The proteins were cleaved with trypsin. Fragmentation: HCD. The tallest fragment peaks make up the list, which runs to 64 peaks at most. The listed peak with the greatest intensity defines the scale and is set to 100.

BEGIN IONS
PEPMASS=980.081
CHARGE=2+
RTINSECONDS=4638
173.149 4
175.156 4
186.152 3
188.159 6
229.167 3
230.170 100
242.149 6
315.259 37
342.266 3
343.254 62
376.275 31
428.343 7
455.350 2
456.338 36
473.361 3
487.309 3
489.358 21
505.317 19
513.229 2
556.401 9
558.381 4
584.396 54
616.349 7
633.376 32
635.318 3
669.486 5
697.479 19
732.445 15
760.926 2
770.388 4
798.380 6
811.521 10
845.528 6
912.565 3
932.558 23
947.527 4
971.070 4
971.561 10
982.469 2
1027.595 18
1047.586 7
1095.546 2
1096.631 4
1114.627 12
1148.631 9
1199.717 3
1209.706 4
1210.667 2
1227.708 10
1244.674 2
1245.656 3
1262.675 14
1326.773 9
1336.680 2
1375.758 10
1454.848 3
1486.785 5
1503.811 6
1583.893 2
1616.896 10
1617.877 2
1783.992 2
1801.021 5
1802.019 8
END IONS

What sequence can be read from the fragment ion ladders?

The uncharged mass of the precursor at m/z 980.081 (2+) is 1958.147 Da.

Take water plus a proton (19.018) as the start and read the y series from the C-terminus:
y1 376.275: +357.257 = K(+229.16)
y2 505.317: +129.042 = E
y3 633.376: +128.059 = Q
y4 732.445: +99.069 = V
y5 845.528: +113.083 = L/I
y6 932.558: +87.030 = S
y7 1047.586: +115.028 = D
y8 1148.631: +101.045 = T
y9 1262.675: +114.044 = N
y10 1375.758: +113.083 = L/I
y11 1503.811: +128.053 = Q
y12 1616.896: +113.085 = L/I
Spacing between the final y ion and MH+: 342.26 = L/I with the terminal +229.16

b ladder (N-terminus first), start = proton (1.007):
b1 343.254: +342.247 = L/I with the terminal +229.16
b2 456.338: +113.084 = L/I
b3 584.396: +128.058 = Q
b4 697.479: +113.083 = L/I
b5 811.521: +114.042 = N
b6 912.565: +101.044 = T
b7 1027.595: +115.030 = D
b8 1114.627: +87.032 = S
b9 1227.708: +113.081 = L/I
b10 1326.773: +99.065 = V
b11 1454.848: +128.075 = Q
b12 1583.893: +129.045 = E
How far from the last b ion to MH+ minus water? 357.25 = K(+229.16)

The matched peptide is (tmt)-IIQINTDSLVQEK(tmt), calculated mass 1958.145 Da. These steps cannot tell L from I.

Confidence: firm
Annotated peaks: {"230.170": "tag ion", "343.254": "b(1)", "584.396": "b(3)", "315.259": "a(1)", "456.338": "b(2)", "633.376": "y(3)", "376.275": "y(1)", "932.558": "y(6)", "505.317": "y(2)", "697.479": "b(4)", "1027.595": "b(7)", "732.445": "y(4)", "1262.675": "y(9)", "1114.627": "b(8)", "971.561": "parent-NH3++", "811.521": "b(5)", "1616.896": "y(12)", "1375.758": "y(10)", "1227.708": "b(9)", "1148.631": "y(8)", "556.401": "a(3)", "1326.773": "b(10)", "1047.586": "y(7)", "428.343": "a(2)", "616.349": "y(3)-NH3", "845.528": "y(5)", "1503.811": "y(11)", "242.149": "int. IQ", "1486.785": "y(11)-NH3", "669.486": "a(4)", "971.070": "parent-H2O++", "1209.706": "b(9)-H2O", "1199.717": "a(9)", "912.565": "b(6)", "1454.848": "b(11)", "1245.656": "y(9)-NH3", "487.309": "y(2)-H2O", "1244.674": "y(9)-H2O", "1583.893": "b(12)"}